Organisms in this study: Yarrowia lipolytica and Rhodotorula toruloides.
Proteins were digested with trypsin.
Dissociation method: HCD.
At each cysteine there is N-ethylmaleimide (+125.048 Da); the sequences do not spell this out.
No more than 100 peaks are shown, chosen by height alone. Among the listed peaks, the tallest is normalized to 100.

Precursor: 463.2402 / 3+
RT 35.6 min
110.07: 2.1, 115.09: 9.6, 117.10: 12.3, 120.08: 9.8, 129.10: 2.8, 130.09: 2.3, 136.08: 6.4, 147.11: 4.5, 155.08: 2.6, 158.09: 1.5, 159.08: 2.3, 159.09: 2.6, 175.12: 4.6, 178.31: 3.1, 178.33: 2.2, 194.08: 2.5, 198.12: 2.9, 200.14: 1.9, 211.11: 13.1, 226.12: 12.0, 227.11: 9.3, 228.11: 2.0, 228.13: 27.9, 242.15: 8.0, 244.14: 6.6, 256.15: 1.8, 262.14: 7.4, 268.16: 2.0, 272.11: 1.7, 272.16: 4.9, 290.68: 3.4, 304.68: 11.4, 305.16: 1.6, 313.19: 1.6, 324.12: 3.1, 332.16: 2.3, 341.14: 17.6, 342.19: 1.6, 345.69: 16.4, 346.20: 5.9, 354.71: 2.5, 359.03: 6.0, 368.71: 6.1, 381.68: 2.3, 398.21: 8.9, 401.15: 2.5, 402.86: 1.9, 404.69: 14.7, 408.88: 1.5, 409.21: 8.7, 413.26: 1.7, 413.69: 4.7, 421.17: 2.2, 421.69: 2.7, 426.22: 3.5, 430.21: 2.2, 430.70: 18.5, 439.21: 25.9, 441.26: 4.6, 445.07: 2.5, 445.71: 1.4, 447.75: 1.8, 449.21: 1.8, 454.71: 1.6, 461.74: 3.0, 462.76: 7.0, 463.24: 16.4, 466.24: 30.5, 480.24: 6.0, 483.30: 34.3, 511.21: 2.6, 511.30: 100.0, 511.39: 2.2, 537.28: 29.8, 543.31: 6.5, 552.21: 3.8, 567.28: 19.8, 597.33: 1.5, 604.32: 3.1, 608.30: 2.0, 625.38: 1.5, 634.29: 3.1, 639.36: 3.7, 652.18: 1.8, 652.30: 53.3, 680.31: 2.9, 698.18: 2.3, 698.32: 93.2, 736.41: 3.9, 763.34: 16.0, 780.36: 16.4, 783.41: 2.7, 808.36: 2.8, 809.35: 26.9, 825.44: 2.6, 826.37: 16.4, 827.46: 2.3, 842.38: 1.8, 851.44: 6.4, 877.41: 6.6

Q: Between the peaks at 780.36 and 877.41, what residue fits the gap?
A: Delta = 97.05; match: proline (P) (residue mass 97.05).

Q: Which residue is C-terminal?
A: R (arginine).

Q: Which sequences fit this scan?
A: SRPGLPQDAGSFR (prob. 99%)

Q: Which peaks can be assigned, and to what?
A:
511.30: b5
652.30: y6
483.30: a5
466.24: y4
537.28: y5
439.21: y8²⁺
430.70: y8-NH3²⁺
341.14: internal PQD
463.24: precursor³⁺
780.36: y7
763.34: y7-NH3
226.12: internal PQ
304.68: b6²⁺
120.08: F immonium
227.11: b2-NH3
398.21: b4
244.14: b2
877.41: y8
851.44: b8
368.71: b7²⁺
175.12: y1
736.41: b7
426.22: b8²⁺
634.29: y6-H2O
198.12: internal PQ-CO
155.08: internal PG
381.68: y7-H2O²⁺
430.21: y8-H2O²⁺
268.16: internal PGL
608.30: internal PGLPQD
256.15: b5²⁺
449.21: y4-NH3
305.16: y2-NH3
158.09: y1-NH3

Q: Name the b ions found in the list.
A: b2, b4, b5, b6, b7 and b8.

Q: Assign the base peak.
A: The identity of the m/z 511.30 peak is b5: the first 5 residues (SRPGL), charge 1+.

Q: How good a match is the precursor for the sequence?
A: The expected m/z is 463.2407, making the error -1.2 ppm.